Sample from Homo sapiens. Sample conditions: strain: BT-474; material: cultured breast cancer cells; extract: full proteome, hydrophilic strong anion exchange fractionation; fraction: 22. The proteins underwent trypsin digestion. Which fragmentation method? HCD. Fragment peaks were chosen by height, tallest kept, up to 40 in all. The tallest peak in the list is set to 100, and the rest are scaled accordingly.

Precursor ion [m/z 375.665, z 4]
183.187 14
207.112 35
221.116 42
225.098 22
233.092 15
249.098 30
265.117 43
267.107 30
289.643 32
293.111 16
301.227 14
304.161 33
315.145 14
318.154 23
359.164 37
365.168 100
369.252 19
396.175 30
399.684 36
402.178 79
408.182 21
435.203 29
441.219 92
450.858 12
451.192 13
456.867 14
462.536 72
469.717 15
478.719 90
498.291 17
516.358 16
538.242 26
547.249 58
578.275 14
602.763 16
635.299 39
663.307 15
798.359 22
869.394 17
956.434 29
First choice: [Carbamyl]-AYEHSAYGHHER [99%]
Modifications: carbamylation on the N-terminus
Molecular formula: C64H86N22O21
Theoretical neutral mass: 1498.6338 Da
Bonds covered: 10 of 11
Source protein: Msx2-interacting protein (SPEN, Q96T58)
Protein positions: 143-154
Species: Homo sapiens
Observed mass: 1498.631 Da
Interpreted peaks: 365.168 y9 3+, 441.219 y3, 478.719 y8 2+, 462.536 y11 3+, 547.249 y9 2+, 265.117 internal YE-CO, 221.116 y3 2+, 635.299 y5, 399.684 y6 2+, 304.161 y2, 289.643 y4 2+, 249.098 internal EH-H2O, 267.107 internal EH, 956.434 y8, 435.203 y7 2+, 538.242 y9-H2O 2+, 318.154 y5 2+, 798.359 y6, 225.098 internal HS, 408.182 y10 3+, 869.394 y7, 602.763 y10-H2O 2+, 293.111 internal YE, 469.717 y8-H2O 2+, 578.275 y4